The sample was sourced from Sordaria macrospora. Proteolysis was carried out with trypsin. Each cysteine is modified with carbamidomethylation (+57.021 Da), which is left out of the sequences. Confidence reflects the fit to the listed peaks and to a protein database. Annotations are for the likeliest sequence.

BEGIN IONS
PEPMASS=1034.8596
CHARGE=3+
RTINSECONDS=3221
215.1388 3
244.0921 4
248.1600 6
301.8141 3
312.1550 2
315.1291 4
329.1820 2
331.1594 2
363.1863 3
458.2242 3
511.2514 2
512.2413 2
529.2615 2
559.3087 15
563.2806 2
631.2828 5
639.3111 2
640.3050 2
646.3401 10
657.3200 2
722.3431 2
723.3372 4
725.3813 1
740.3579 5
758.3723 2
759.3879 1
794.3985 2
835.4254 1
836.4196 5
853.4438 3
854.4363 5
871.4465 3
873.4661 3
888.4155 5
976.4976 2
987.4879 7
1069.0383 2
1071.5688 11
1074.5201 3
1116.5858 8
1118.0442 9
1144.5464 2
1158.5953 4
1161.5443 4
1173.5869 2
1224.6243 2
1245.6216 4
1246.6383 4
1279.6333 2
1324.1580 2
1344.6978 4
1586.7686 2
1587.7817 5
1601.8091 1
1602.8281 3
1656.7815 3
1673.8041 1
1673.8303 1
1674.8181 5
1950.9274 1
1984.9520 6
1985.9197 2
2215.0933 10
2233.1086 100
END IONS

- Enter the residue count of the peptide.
  It contains 30 residues.

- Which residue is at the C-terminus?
  K = lysine.

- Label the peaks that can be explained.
  248.1600 → y2 +TK
363.1863 → y3 +D
559.3087 → y5 +PV
646.3401 → y6 +S
873.4661 → y8 +NI
1071.5688 → y10 +PT
1158.5953 → y11 +S
1245.6216 → y12 +S
1344.6978 → y13 +V
215.1388 → b2 +TL
329.1820 → b3 +N
458.2242 → b4 +E
529.2615 → b5 +A
657.3200 → b6 +Q
758.3723 → b7 +T
871.4465 → b8 +L
2215.0933 → y22-NH3
312.1550 → b3-NH3
511.2514 → b5-H2O
639.3111 → b6-H2O
740.3579 → b7-H2O
853.4438 → b8-H2O
315.1291 → int. NEA
631.2828 → int. PPSPHD

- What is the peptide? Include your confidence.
  1. TLNEAQTLPPSPHDTGVVSSPTNISPVDTK 0.99

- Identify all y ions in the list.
  y2, y3, y5, y6, y8, y10, y11, y12 and y13.

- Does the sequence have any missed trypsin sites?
  None present.

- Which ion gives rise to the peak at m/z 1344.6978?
  At m/z 1344.6978: y13, corresponding to the last 13 residues (VSSPTNISPVDTK), charge 1+.

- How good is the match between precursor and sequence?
  The m/z calculates to 1034.8578, so the error is +1.7 ppm.